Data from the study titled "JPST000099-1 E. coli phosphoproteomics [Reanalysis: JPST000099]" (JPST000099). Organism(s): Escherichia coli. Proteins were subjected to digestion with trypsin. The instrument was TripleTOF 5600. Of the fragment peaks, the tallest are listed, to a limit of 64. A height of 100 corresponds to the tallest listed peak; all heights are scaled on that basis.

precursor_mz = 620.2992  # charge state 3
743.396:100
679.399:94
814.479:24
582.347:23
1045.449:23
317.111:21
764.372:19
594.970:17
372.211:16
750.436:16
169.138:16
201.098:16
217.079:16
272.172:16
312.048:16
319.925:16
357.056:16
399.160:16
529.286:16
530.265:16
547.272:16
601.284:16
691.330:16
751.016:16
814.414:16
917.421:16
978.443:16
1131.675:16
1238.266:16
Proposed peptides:
  LAESEASNDQAPVQM[+15.9949]PR, 0.90
Modifications: oxidation on M15 | Molecular formula: C75H123N23O30S | Calculated monoisotopic mass: 1857.8527 Da | Matched intensity: 32% | Bonds covered: 5 of 16 | Protein: Z-ring associated protein G (zapG, P0ADW5) | Observed mass: 1857.876 Da
Assigned peaks:
272.172: y2
547.272: y4
743.396: y6
814.414: y7
601.284: b6
1045.449: b10
317.111: int. SND